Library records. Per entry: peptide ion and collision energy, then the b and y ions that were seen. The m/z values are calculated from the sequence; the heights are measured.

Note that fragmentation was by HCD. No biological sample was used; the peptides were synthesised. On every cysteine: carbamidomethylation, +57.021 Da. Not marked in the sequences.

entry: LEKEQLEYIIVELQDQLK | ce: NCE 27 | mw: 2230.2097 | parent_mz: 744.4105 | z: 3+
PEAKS
[972.5360, 100] y8,
[873.4677, 93] y7,
[744.4250, 81] y6,
[1146.6041, 55] b9,
[1033.5200, 50] b8,
[1085.6201, 50] y9,
[631.3409, 49] y5,
[573.8057, 44] b9++,
[517.2637, 37] b8++,
[503.2824, 30] y4,
[870.4567, 22] b7,
[1259.6882, 21] b10,
[630.3477, 20] b10++,
[486.7717, 13] y8++,
[741.4141, 12] b6,
[628.3301, 12] b5,
[147.1128, 12] y1,
[243.1339, 9] b2,
[388.2554, 8] y3,
[260.1969, 8] y2,
[679.8820, 7] b11++,
[543.3137, 7] y9++,
[1198.7042, 6] y10,
[435.7320, 6] b7++,
[371.2289, 5] b3,
[1358.7566, 4] b11,
[1487.7992, 3] b12,
[372.7162, 3] y6++,
[500.2715, 3] b4,
[437.2375, 2] y7++,
[1361.7675, 2] y11,
[995.0488, 2] y16++,
[599.8557, 1] y10++,
[922.4880, 1] b15++,
[800.9453, 1] b13++,
[986.5173, 1] b16++,
[864.9745, 1] b14++,
[681.3874, 1] y11++,
[1043.0593, 1] b17++,
[931.0013, 1] y15++,
[316.1741, 1] y5++,
[1059.5701, 1] y17++

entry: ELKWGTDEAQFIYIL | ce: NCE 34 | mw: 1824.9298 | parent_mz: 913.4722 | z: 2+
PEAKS
[1158.5426, 100] b10,
[245.1860, 87] y2,
[1305.6110, 70] b11,
[653.3091, 42] b11++,
[1418.6951, 42] b12,
[1030.4840, 40] b9,
[579.7749, 40] b10++,
[830.4043, 25] b7,
[557.3082, 24] b4,
[959.4469, 22] b8,
[243.1339, 22] b2,
[371.2289, 15] b3,
[1581.7584, 14] b13,
[480.2271, 12] b8++,
[132.1019, 12] y1,
[715.3774, 10] b6,
[515.7457, 7] b9++

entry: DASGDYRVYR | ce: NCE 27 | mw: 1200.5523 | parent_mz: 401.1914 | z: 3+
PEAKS
[508.2514, 100] y8++,
[378.7112, 56] y5++,
[464.7354, 17] y7++,
[187.0713, 10] b2,
[543.7700, 7] y9++,
[436.2247, 5] y6++,
[175.1190, 4] y1,
[437.2507, 3] y3,
[338.1823, 2] y2,
[274.1034, 1] b3

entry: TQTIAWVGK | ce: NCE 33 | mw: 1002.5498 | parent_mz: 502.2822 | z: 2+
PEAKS
[774.4509, 100] y7,
[147.1128, 100] y1,
[230.1135, 71] b2,
[204.1343, 50] y2,
[303.2027, 42] y3,
[560.3191, 33] y5,
[673.4032, 28] y6,
[489.2820, 24] y4,
[515.2824, 14] b5,
[331.1612, 10] b3

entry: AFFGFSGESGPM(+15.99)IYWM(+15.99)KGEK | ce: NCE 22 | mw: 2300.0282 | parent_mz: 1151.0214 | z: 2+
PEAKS
[1041.9686, 100] y18++,
[957.4499, 96] y7,
[1458.6755, 66] y12,
[1371.6436, 56] y11,
[794.3865, 51] y6,
[843.3672, 47] b8,
[333.1768, 41] y3,
[1115.5028, 35] y19++,
[1507.6562, 33] b14,
[608.3073, 32] y5,
[930.3992, 32] b9,
[1644.7396, 32] y14,
[1314.6221, 32] y10,
[461.2718, 31] y4,
[866.3895, 29] y15++